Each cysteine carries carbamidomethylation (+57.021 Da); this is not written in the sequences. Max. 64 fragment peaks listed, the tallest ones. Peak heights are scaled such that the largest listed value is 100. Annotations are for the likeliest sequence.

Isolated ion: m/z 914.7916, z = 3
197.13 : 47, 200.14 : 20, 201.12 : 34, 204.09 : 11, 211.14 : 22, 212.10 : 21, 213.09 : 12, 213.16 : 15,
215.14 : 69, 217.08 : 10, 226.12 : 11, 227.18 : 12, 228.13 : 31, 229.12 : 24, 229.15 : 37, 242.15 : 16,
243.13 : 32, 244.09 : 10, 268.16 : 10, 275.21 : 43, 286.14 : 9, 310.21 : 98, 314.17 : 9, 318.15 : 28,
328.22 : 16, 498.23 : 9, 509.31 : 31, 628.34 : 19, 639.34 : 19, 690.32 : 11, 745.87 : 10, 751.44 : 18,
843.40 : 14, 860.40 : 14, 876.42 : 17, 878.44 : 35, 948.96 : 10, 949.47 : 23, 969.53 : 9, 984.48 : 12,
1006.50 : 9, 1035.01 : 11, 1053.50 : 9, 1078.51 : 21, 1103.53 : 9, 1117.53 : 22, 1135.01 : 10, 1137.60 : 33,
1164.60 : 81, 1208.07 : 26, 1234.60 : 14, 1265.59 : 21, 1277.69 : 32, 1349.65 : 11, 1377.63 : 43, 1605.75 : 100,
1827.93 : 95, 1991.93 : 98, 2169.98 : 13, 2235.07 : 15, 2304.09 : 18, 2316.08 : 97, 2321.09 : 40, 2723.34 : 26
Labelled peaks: {"197.13": "b2-H2O", "201.12": "internal LD-CO", "211.14": "internal PL", "213.16": "internal LV", "215.14": "b2", "217.08": "internal ES", "226.12": "internal APG", "229.12": "internal LD", "243.13": "internal LE", "268.16": "internal GPL", "275.21": "y2", "310.21": "b3-H2O", "328.22": "b3", "509.31": "y4", "751.44": "y6", "948.96": "y17++", "984.48": "y18++", "1035.01": "y19++", "1078.51": "y20++", "1137.60": "y10", "1208.07": "y22++", "1377.63": "b13", "1605.75": "b15", "1991.93": "b19", "2316.08": "y21", "2321.09": "b22"}
Suggested sequence: LTLVCSTAPGPLELDLTGDLESFKK with a calcium ion in place of two protons (+37.947 Da) (unlocalised)
Match confidence: probable, 90%
Alternatives: none in contention
Protein match: Rho GDP-dissociation inhibitor 1 (Arhgdia, Q99PT1) | Organism: Mus musculus

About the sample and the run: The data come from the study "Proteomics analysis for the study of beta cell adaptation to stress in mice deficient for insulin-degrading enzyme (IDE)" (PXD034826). The sample under study is from Mus musculus. Sample conditions: strain: NOD; material: pancreatic islets. The proteins were cleaved with trypsin. The instrument was timsTOF. Multiply charged fragments may be listed at their singly charged m/z, since the data were charge-deconvoluted.